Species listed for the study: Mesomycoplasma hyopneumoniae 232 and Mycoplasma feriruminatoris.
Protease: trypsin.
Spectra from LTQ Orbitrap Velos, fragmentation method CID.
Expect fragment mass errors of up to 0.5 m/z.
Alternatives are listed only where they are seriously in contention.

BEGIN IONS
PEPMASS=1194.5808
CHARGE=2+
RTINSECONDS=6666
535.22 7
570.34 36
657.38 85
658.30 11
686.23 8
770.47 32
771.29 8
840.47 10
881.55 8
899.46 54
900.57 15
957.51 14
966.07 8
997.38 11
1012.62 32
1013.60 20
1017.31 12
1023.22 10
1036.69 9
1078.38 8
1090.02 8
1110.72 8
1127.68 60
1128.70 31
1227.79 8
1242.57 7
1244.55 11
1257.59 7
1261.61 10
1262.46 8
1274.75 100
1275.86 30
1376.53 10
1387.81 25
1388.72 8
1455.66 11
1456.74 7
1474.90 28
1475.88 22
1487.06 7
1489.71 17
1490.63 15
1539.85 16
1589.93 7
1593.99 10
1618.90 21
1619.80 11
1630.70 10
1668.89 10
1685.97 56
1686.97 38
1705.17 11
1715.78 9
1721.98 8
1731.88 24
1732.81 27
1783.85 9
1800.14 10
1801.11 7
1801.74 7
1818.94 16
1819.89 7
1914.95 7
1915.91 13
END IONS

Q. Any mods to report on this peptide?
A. No reportable modification.

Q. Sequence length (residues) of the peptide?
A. It has 20 residues.

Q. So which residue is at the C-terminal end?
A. Residue: arginine (R).

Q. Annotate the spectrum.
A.
570.34: y5
657.38: y6
658.30: y6 isotope
686.23: b5-NH3
770.47: y7
771.29: y7 isotope
881.55: y8-H2O
899.46: y8
900.57: y8 isotope
1012.62: y9
1013.60: y9 isotope
1110.72: y10-NH3
1127.68: y10
1128.70: y10 isotope
1244.55: b10-NH3
1257.59: y11-NH3
1261.61: b10
1262.46: b10 isotope
1274.75: y11
1275.86: y11 isotope
1376.53: b11
1387.81: y12
1388.72: y12 isotope
1474.90: y13
1475.88: y13 isotope
1489.71: b12
1490.63: b12 isotope
1668.89: y15-NH3
1685.97: y15
1686.97: y15 isotope
1731.88: b14
1732.81: b14 isotope
1800.14: y16
1801.11: y16 isotope
1801.74: b15-NH3
1818.94: b15
1819.89: b15 isotope
1914.95: y17
1915.91: b16

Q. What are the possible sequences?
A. YYFDNPNSLFDLEISPLANR
Reliability: 99%
Other candidates: nothing close

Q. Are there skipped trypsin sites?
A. There are none.